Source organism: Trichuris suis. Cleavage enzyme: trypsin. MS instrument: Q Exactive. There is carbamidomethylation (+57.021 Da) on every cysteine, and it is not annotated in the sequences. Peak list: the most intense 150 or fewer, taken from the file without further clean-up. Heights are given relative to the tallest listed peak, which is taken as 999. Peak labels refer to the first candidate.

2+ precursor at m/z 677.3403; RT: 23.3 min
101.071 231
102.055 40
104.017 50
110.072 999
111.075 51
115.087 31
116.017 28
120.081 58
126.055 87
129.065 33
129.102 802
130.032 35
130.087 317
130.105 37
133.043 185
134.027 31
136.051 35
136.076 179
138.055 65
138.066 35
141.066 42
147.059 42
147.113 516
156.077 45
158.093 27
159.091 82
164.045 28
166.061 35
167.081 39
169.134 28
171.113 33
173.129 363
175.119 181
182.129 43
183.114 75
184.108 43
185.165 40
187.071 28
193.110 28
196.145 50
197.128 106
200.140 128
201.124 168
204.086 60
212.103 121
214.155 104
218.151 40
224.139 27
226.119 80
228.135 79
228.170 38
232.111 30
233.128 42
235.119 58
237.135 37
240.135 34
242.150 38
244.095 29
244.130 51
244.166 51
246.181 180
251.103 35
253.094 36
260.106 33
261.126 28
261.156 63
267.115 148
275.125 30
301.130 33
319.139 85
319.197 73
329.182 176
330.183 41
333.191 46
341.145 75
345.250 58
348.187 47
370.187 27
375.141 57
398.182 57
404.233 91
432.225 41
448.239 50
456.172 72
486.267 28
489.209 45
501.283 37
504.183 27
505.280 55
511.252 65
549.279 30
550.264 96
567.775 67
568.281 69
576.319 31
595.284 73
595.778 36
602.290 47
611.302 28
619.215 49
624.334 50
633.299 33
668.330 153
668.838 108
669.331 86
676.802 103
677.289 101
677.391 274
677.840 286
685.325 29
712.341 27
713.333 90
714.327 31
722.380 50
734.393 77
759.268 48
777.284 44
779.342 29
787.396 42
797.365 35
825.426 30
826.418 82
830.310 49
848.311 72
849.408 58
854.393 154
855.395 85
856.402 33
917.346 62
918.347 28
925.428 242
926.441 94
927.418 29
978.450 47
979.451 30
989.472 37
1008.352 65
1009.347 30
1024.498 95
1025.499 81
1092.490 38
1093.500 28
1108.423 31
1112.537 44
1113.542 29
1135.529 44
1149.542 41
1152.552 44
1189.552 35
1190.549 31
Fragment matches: 147.113 -> y1, 261.156 -> y2, 348.187 -> y3, 511.252 -> y4, 624.334 -> y5, 787.396 -> y6, 1112.537 -> y9, 242.150 -> b2, 329.182 -> b3, 129.102 -> y1-H2O, 130.087 -> y1-NH3, 244.130 -> y2-NH3, 224.139 -> b2-H2O, 549.279 -> b5-H2O, 550.264 -> b5-NH3, 712.341 -> b6-H2O, 825.426 -> b7-H2O, 989.472 -> b8-NH3, 1189.552 -> b10-H2O, 595.284 -> b10-H2O^2+, 595.778 -> b10-NH3^2+, 101.071 -> a1, 214.155 -> a2, 489.209 -> internal STHY, 110.072 -> Imm-H, 136.076 -> Imm-Y, 111.075 -> Imm-H 13C, 130.105 -> y1-H2O 13C, 330.183 -> b3 13C, 1113.542 -> y9 13C, 1190.549 -> b10-H2O 13C
Candidate: QLSTHYIYSNK, 0.90
Chemical formula: C61H92N16O19 | Monoisotopic mass: 1352.6725 Da | Precursor error: -4.7 ppm | Intensity explained: 36% | Cleavages seen: 8 of 10 | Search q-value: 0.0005 | Observed mass: 1352.666 Da
Another precursor seems to contribute: TVQVAGEGYETAK, charge 2, m/z 676.84; its peaks: 201.124 -> b2, 218.151 -> y2, 319.197 -> y3, 448.239 -> y4, 611.302 -> y5, 797.365 -> y7, 854.393 -> y8, 925.428 -> y9, 1024.498 -> y10, 1135.529 -> b11, 1152.552 -> y11